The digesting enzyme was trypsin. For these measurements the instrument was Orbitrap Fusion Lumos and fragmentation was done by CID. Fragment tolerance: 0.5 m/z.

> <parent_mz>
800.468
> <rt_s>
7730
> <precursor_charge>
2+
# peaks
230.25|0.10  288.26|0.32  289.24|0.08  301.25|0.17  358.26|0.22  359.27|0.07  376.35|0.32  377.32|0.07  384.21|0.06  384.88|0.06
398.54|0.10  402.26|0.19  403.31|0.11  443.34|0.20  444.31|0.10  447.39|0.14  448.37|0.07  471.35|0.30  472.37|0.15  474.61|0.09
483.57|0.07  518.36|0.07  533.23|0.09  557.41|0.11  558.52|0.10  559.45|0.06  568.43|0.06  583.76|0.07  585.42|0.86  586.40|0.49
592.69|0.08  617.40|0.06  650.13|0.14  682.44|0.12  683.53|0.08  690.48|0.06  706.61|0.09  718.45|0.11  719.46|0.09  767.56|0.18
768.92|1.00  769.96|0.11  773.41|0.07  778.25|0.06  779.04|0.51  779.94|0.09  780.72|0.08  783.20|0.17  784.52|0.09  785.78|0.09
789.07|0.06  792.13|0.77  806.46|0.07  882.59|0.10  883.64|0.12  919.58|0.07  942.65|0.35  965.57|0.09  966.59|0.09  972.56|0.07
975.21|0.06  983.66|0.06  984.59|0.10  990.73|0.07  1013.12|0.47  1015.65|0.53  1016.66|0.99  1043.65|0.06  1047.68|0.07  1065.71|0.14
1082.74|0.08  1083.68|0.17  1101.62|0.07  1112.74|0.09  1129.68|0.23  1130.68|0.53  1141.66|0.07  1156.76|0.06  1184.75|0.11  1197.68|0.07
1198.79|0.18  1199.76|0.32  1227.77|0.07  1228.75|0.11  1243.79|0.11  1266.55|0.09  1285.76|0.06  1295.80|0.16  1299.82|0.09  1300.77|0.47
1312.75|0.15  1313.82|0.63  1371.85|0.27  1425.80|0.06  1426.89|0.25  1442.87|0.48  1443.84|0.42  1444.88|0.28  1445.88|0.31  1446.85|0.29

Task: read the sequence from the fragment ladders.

The precursor sits at m/z 800.468 with charge 2+, so the neutral mass is 1598.921 Da.

Reading the y ions from the C-terminus, with water plus a proton (19.018) as the start:
y2 288.26: +269.24 = a gap that fits L/I + R (order open)
y4 518.36: +230.10 = a gap that fits D + D, or E + T, or M + V (order open)
y5 617.40: +99.04 = V
y6 718.45: +101.05 = T
y 1015.65: +297.20 = a gap that fits C(+57.02) + H (order open)
y 1129.68: +114.03 = N
y 1299.82: +170.14 = a gap that fits A + V, or G + L/I (order open)
End of the y ladder to MH+: 300.11 = A with the terminal +229.16

The b series goes from the N-terminus, and its starting value is a proton (1.007):
b1 301.25: +300.24 = A with the terminal +229.16
b2 358.26: +57.01 = G
b3 471.35: +113.09 = L/I
b4 585.42: +114.07 = N
b5 682.44: +97.02 = P
b7 882.59: +200.15 = a gap that fits A + E, or L/I + S, or T + V (order open)
b8 983.66: +101.07 = T
b9 1082.74: +99.08 = V
b11 1312.75: +230.01 = a gap that fits D + D, or E + T, or M + V (order open)
b12 1425.80: +113.05 = L/I
Last b ion to MH+ minus water: 156.12 = R

That gives [+229.1629]-AGLNP{200.15}TV{230.01}LR; these steps do not settle the rest. Mass does not tell L from I, so L stands for either.

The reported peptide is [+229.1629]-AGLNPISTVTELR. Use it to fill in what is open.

The gap of 200.15 is IS, calculated 200.116.
The gap of 230.01 is TE, calculated 230.090.
The whole peptide comes to 1598.919 Da, against 1598.921 measured.

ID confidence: almost certain, 99%
Fragment matches: 288.26: y2 | 301.25: b1 | 358.26: b2 | 359.27: b2 iso1 | 443.34: a3 | 471.35: b3 | 518.36: y4 | 557.41: a4 | 568.43: b4-NH3 | 585.42: b4 | 617.40: y5 | 682.44: b5 | 718.45: y6 | 767.56: a6 | 882.59: b7 | 965.57: b8-H2O | 983.66: b8 | 1015.65: y9 | 1065.71: b9-NH3 | 1082.74: b9 | 1129.68: y10 | 1295.80: b11-NH3 | 1299.82: y12 | 1312.75: b11 | 1425.80: b12